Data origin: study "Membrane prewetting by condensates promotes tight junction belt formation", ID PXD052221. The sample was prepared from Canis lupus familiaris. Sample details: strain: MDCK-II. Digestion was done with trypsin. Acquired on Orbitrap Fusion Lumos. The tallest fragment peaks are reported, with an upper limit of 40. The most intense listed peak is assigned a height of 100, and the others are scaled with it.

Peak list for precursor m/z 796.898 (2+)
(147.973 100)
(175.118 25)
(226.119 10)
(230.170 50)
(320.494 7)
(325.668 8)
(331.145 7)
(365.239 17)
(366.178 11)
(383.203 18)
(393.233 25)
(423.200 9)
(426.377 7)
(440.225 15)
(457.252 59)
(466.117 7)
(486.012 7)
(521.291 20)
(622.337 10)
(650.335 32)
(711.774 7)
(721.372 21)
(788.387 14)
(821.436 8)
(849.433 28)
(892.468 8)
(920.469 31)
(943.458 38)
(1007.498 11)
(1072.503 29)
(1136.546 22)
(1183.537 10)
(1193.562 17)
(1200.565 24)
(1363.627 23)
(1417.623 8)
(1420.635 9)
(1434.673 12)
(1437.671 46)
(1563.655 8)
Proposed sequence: [+229.1629]-YQEAQASEGPQR
ID confidence: confident, 99%
Chemical formula: C64[13C]4H106N19[15N]O24 | Matched intensity: 66% | Bond coverage: 10 of 11 | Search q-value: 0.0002 | Observed mass: 1591.781 Da | Order taken from the database: P10-Q11
Peak labels: 175.118 y1 | 457.252 y4 | 943.458 y9 | 1072.503 y10 | 1200.565 y11 | 393.233 b1 | 521.291 b2 | 650.335 b3 | 721.372 b4 | 849.433 b5 | 920.469 b6 | 1007.498 b7 | 1136.546 b8 | 1193.562 b9 | 383.203 y3-NH3 | 440.225 y4-NH3 | 1183.537 y11-NH3 | 365.239 a1 | 622.337 a3 | 821.436 a5 | 892.468 a6 | 788.387 prec-NH3^2 | 226.119 internal-PQ | 230.170 intact tag